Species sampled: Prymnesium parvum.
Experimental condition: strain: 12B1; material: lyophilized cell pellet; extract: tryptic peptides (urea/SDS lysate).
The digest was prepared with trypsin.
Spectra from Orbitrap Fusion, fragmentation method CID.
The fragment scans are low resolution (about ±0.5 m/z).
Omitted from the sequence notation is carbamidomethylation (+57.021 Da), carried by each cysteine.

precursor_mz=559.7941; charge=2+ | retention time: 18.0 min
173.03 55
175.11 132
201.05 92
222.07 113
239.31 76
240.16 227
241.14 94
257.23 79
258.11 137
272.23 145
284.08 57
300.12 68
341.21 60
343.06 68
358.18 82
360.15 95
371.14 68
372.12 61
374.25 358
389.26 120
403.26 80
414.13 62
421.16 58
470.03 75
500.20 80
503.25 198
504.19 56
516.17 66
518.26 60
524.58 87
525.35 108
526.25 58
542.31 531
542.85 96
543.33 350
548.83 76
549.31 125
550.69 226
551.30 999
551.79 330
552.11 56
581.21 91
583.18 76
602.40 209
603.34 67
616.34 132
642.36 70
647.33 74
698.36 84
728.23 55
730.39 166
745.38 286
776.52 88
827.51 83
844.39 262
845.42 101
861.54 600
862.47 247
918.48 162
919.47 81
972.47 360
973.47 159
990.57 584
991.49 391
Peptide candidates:
1. KEMQVEVQK | 0.99
Modifications: none
Molecular formula: C47H83N13O16S
Precursor error: -5.8 ppm
Backbone bonds with an ion: 8 of 8
Taxon: Prymnesium parvum
Measured neutral mass: 1117.574 Da
Ion assignments:
240.16: b2-H2O+
257.23: y2-H2O+
258.11: b2+
371.14: b3-H2O+
374.25: y3+
389.26: b3+
500.20: b4-NH3+
503.25: y4+
504.19: y4+ 13C
550.69: prec-H2O++
602.40: y5+
603.34: y5+ 13C
616.34: b5+
730.39: y6+
745.38: b6+
827.51: b7-NH3+
844.39: b7+
845.42: b7+ 13C
861.54: y7+
862.47: y7+ 13C
972.47: b8+
990.57: y8+
991.49: y8+ 13C